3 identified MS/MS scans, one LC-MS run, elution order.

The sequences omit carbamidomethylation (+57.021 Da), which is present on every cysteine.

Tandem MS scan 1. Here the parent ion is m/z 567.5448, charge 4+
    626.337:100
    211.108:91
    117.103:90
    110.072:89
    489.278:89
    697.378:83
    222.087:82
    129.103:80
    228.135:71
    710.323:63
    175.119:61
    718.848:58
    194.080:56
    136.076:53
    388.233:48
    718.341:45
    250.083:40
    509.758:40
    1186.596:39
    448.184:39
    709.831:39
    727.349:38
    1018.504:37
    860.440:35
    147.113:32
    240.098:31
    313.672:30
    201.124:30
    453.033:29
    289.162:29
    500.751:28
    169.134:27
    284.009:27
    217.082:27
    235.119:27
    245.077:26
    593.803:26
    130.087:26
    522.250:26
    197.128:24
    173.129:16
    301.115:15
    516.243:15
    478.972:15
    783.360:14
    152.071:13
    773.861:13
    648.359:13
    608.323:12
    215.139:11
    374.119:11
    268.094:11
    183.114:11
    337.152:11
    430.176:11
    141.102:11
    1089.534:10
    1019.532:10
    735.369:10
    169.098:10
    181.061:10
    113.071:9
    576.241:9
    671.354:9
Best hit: VTTTRVQHASPAGTYAHTVNR
How sure: 0.99
Chemical formula: C96H155N33O31; Bonds covered: 11 of 20; Observed mass: 2266.150 Da
Peak annotations: 110.072 imm H | 136.076 imm Y | 173.129 a2 | 175.119 y1 | 183.114 b2-H2O | 201.124 b2 | 289.162 y2 | 313.672 y5++ | 388.233 y3 | 489.278 y4 | 500.751 y9-H2O++ | 509.758 y9++ | 593.803 y11++ | 608.323 y5-H2O | 626.337 y5 | 697.378 y6 | 860.440 y7 | 1018.504 y9 | 1089.534 y10 | 1186.596 y11

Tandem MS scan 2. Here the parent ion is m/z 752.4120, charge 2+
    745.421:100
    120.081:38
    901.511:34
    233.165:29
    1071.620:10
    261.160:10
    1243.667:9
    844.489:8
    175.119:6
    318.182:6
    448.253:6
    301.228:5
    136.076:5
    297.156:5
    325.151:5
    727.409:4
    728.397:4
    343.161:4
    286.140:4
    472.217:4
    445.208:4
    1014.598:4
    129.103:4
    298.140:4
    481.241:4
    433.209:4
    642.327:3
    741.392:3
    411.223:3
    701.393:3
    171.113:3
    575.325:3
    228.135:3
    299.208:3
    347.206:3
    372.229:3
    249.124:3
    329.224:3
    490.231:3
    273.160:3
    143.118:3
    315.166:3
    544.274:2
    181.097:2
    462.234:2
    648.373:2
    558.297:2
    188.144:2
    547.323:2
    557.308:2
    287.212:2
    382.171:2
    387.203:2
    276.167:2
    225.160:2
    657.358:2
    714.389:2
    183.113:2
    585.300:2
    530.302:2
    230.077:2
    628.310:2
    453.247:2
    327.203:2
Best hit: FLGDGLGVPTVTATR
How sure: 0.99
Chemical formula: C67H110N18O21; Bonds covered: 13 of 14; From protein: Intestinal-type alkaline phosphatase (ALPI, P09923); Observed mass: 1502.809 Da
Peak annotations: 120.081 imm F | 143.118 internal-LG-CO | 171.113 internal-LG | 175.119 y1 | 228.135 internal-GLG | 230.077 internal-GDG | 233.165 a2 | 261.160 b2 | 276.167 y2 | 286.140 internal-LGD | 318.182 b3 | 327.203 internal-GLGV | 343.161 internal-LGDG | 347.206 y3 | 433.209 b4 | 448.253 y4 | 462.234 a5 | 472.217 b5-H2O | 490.231 b5 | 547.323 y5 | 585.300 b6-H2O | 642.327 b7-H2O | 648.373 y6 | 727.409 y7-H2O | 728.397 y7-NH3 | 741.392 b8-H2O | 745.421 y7 | 844.489 y8 | 901.511 y9 | 1014.598 y10 | 1071.620 y11 | 1243.667 y13

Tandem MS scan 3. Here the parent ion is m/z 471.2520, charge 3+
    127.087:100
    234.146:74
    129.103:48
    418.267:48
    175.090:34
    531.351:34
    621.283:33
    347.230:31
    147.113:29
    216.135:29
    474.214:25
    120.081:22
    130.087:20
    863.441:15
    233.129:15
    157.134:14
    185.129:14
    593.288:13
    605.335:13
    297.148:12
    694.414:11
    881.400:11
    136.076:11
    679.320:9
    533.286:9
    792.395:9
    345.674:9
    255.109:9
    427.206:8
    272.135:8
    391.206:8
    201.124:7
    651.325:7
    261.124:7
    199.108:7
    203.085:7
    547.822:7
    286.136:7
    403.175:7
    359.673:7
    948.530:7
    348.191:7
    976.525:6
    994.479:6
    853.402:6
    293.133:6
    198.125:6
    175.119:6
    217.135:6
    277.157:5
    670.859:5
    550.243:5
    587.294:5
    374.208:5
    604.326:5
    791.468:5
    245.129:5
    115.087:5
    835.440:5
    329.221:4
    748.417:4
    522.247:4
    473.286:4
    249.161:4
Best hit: AMDRFPYLALSK
How sure: 0.99
Chemical formula: C65H102N16O17S; Bonds covered: 11 of 11; From protein: Intestinal-type alkaline phosphatase (ALPI, P09923); Observed mass: 1410.734 Da
Peak annotations: 120.081 imm F | 129.103 y1-H2O | 130.087 y1-NH3 | 136.076 imm Y | 147.113 y1 | 157.134 internal-LA-CO | 175.090 a2 | 185.129 internal-LA | 201.124 y4-NH3++ | 203.085 b2 | 216.135 y2-H2O | 217.135 internal-FP-CO | 233.129 internal-PY-CO | 234.146 y2 | 245.129 internal-FP | 249.161 internal-YL-CO | 261.124 internal-PY | 272.135 internal-DR | 277.157 internal-YL | 329.221 y3-H2O | 347.230 y3 | 348.191 internal-YLA | 359.673 b6++ | 374.208 internal-PYL | 403.175 internal-MDR | 418.267 y4 | 474.214 b4 | 531.351 y5 | 547.822 y9++ | 550.243 internal-MDRF | 593.288 a5 | 605.335 y10++ | 621.283 b5 | 670.859 y11++ | 694.414 y6 | 791.468 y7 | 853.402 a7 | 881.400 b7 | 994.479 b8

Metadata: Species sampled: Homo sapiens. Ion dissociation was performed by HCD.